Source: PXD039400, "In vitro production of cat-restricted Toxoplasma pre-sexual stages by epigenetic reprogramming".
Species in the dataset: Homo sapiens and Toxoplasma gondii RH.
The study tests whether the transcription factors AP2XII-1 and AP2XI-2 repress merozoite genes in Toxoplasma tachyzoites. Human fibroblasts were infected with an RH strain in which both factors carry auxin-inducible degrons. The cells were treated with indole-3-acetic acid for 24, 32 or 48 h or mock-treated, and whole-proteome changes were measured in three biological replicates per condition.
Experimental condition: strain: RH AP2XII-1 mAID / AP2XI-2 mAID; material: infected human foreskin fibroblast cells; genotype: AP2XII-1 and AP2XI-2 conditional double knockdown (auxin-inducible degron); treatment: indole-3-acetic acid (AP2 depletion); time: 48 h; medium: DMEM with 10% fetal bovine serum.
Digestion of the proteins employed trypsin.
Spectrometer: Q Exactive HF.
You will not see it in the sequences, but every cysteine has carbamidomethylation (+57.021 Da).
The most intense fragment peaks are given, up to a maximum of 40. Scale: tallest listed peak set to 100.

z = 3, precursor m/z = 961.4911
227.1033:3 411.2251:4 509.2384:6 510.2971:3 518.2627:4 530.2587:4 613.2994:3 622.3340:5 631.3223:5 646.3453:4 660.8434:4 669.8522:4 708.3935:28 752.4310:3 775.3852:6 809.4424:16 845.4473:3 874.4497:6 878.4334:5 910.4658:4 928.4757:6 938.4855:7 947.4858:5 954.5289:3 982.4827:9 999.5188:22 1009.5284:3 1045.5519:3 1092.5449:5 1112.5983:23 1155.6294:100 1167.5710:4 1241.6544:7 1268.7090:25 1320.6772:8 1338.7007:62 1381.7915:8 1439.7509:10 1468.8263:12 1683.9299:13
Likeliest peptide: ALFDALSQTYGYLTPELW[Trp->Kynurenin]TPTVYTK (0.90)
Formula: C136H200N28O41
Monoisotopic mass: 2881.4426 Da
Precursor error: +3.1 ppm
Cleavages seen: 12 of 24
Observed mass: 2881.451 Da
Fragment ions: {"internal PE": 227.1033, "y3": 411.2251, "y4": 510.2971, "b5": 518.2627, "internal PELW[Trp->Kynurenin]": 530.2587, "y11-18^2+": 660.8434, "y11^2+": 669.8522, "y6": 708.3935, "y7": 809.4424, "b9": 947.4858, "y8-17": 982.4827, "y8": 999.5188, "b10-18": 1092.5449, "y9": 1112.5983, "b11": 1167.5710, "y10": 1241.6544, "y11-18": 1320.6772, "y11": 1338.7007, "y12": 1439.7509}